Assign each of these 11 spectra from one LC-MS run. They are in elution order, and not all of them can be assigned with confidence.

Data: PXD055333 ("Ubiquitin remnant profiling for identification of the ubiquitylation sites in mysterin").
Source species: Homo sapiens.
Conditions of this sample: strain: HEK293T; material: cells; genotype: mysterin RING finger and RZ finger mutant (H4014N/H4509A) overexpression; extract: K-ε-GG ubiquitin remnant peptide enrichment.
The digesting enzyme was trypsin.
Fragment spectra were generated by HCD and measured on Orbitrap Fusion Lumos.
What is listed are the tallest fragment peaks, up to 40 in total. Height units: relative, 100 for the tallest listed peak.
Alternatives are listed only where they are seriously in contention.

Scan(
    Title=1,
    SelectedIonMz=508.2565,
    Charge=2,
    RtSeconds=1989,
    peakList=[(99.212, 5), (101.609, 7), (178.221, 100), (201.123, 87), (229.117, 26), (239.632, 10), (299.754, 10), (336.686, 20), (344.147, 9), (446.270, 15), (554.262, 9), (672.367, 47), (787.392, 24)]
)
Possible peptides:
1) DIDPEGK[GG]K (80%)
2) DIDPEGKK[GG] (10%)
Measured neutral mass: 1014.498 Da
Fragment ions (first sequence): 201.123 [a2], 229.117 [b2], 336.686 [y5++], 344.147 [b3], 446.270 [y3], 672.367 [y5], 787.392 [y6]

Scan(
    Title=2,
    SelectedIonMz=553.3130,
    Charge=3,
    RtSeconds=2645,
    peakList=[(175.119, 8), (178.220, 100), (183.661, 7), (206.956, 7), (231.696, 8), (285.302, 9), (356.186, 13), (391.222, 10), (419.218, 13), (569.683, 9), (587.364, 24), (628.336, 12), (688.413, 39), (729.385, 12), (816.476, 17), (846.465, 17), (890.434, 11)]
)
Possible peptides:
1) KAAEEVTLQTGIK[GG]R (90%)
Theoretical neutral mass: 1656.9159 Da
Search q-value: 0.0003
Measured neutral mass: 1656.917 Da
Fragment ions: 175.119 [y1], 356.186 [b7-H2O++], 587.364 [y4], 628.336 [b6], 688.413 [y5], 729.385 [b7], 816.476 [y6]

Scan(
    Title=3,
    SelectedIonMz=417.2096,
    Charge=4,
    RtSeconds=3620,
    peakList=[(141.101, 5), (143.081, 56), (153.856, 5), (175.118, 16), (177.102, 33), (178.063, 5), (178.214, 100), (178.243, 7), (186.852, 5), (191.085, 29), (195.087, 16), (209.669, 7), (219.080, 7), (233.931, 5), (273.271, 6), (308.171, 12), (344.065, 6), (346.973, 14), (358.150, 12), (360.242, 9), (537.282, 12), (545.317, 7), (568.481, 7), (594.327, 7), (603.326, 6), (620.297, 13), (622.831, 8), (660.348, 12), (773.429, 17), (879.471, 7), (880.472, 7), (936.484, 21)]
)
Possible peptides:
1) SMGFIGHYLDQK[GG]R (99%)
Theoretical neutral mass: 1664.8093 Da
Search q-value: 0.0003
Measured neutral mass: 1664.809 Da
Fragment ions: 175.118 [y1], 191.085 [a2], 219.080 [b2], 308.171 [int IGH], 358.150 [int GHY], 537.282 [y7++], 545.317 [y3], 660.348 [y4], 773.429 [y5], 936.484 [y6]

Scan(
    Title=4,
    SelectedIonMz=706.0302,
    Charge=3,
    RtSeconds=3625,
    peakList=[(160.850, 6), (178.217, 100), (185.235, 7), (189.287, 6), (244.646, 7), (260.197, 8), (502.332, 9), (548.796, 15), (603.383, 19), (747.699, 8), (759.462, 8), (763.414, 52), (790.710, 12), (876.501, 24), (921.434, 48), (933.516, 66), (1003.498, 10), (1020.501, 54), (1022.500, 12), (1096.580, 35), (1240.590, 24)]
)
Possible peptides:
1) KIQESYGDVYGIC[Carbamidomethyl]TK[GG]LK (98%)
Theoretical neutral mass: 2115.0670 Da
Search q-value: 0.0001
Measured neutral mass: 2115.069 Da
Fragment ions: 260.197 [y2], 502.332 [y3], 548.796 [y8++], 603.383 [y4], 763.414 [y5], 876.501 [y6], 921.434 [b8], 933.516 [y7], 1020.501 [b9], 1096.580 [y8], 1240.590 [b11]

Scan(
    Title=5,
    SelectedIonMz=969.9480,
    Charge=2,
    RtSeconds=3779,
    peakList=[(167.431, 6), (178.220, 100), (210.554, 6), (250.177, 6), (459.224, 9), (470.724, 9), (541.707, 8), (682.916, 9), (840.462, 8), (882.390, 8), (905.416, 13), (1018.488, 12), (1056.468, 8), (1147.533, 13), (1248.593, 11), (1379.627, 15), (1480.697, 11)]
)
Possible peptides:
1) TDK[GG]TMTELEIDMNQR (90%)
Theoretical neutral mass: 1937.8823 Da
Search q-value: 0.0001
Measured neutral mass: 1937.881 Da
Fragment ions: 459.224 [b3], 905.416 [y7], 1018.488 [y8], 1147.533 [y9], 1248.593 [y10], 1379.627 [y11], 1480.697 [y12]

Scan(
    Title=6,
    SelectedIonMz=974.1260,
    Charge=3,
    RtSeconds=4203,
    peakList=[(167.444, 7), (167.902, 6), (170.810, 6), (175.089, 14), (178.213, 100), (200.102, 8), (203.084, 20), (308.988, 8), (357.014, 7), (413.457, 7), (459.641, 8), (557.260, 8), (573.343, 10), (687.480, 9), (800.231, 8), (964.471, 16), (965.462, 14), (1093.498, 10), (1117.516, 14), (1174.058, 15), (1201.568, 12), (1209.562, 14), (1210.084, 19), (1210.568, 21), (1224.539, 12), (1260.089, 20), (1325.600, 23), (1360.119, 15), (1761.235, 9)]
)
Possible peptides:
1) AMAQTAIK[GG]AMHQAQTMEGC[Carbamidomethyl]SSPMVVK (90%)
Theoretical neutral mass: 2919.3533 Da
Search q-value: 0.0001
Measured neutral mass: 2919.356 Da
Fragment ions: 175.089 [a2], 203.084 [b2], 573.343 [y5], 964.471 [y9], 1093.498 [y10], 1117.516 [y19++], 1174.058 [y20++], 1209.562 [y21++], 1224.539 [y11], 1260.089 [y22++], 1325.600 [y12]

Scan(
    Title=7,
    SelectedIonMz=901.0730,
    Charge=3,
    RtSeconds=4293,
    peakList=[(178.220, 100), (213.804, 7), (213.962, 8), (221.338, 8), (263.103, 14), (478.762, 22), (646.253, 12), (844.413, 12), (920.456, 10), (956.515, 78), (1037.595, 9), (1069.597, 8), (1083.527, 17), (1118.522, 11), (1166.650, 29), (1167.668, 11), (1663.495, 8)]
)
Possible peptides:
1) AADC[Carbamidomethyl]EVEQWDSDEPIPAK[GG]ELER (60%)
Measured neutral mass: 2700.197 Da
Fragment ions: 478.762 [y7++], 646.253 [b6], 956.515 [y7], 1069.597 [y8], 1166.650 [y9]

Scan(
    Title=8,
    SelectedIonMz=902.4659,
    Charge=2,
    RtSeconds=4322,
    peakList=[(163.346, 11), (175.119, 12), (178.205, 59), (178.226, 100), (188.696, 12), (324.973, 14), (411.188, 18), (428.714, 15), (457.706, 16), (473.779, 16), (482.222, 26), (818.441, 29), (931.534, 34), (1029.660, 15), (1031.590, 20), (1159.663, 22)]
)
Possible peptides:
1) [Gln->pyro-Glu]-QVAEAYEVLSDAKK[GG]R (45%)
2) [Gln->pyro-Glu]-QVAEAYEVLSDAK[GG]KR (45%)
Measured neutral mass: 1802.917 Da
Fragment ions (first sequence): 175.119 [y1], 411.188 [b4], 482.222 [b5], 818.441 [y6], 931.534 [y7], 1159.663 [y9]

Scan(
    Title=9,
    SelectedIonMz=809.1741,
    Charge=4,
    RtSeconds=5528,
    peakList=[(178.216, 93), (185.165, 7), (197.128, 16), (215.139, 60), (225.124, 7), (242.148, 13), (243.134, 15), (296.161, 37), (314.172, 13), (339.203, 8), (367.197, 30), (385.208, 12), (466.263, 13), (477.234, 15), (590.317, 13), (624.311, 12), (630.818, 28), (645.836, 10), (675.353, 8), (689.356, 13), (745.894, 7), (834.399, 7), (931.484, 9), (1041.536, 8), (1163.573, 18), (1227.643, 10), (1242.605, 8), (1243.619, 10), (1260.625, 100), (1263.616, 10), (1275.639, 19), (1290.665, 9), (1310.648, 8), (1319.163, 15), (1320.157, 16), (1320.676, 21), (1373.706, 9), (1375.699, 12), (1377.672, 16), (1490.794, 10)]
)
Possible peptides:
1) EIAAVISPELEHLDK[GG]TLPTMNNLISQDK (90%)
Theoretical neutral mass: 3232.6649 Da
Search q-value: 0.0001
Measured neutral mass: 3232.667 Da
Fragment ions: 215.139 [a2], 225.124 [b2-H2O], 242.148 [int AAV], 243.134 [b2], 296.161 [b3-H2O], 314.172 [b3], 367.197 [b4-H2O], 385.208 [b4], 466.263 [b5-H2O], 477.234 [y4], 590.317 [y5], 630.818 [y11++], 931.484 [y8], 1041.536 [y17++], 1163.573 [y10], 1242.605 [y11-H2O], 1243.619 [y11-H2O iso1], 1260.625 [y11], 1275.639 [y21++], 1310.648 [y22-NH3++], 1319.163 [y22++], 1373.706 [y12], 1375.699 [y23++]

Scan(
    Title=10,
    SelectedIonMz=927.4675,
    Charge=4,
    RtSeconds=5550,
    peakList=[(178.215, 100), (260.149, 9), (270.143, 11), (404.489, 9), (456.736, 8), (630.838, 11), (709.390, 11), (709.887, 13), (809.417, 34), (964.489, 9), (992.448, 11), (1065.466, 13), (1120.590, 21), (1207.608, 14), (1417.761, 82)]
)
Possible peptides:
1) HKSDVEIPATVTAFSFEDDTVPLSPLK[GG]YMAQR (60%)
Measured neutral mass: 3705.841 Da
Fragment ions: 270.143 [int PAT], 630.838 [b12-H2O++], 709.390 [y11++], 709.887 [y11++ iso1], 809.417 [b7], 1120.590 [y8], 1207.608 [y9], 1417.761 [y11]

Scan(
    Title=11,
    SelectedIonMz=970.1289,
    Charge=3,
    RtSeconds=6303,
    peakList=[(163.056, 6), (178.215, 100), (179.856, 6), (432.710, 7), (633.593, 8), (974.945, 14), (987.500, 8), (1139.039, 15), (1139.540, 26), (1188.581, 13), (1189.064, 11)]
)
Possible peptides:
1) SGTTWVSQILDMIYQGGDLEK[GG]C[Carbamidomethyl]HR (60%)
Measured neutral mass: 2907.365 Da
Fragment ions: 974.945 [y15++], 1139.039 [y18++], 1139.540 [y18++ iso1], 1188.581 [b11]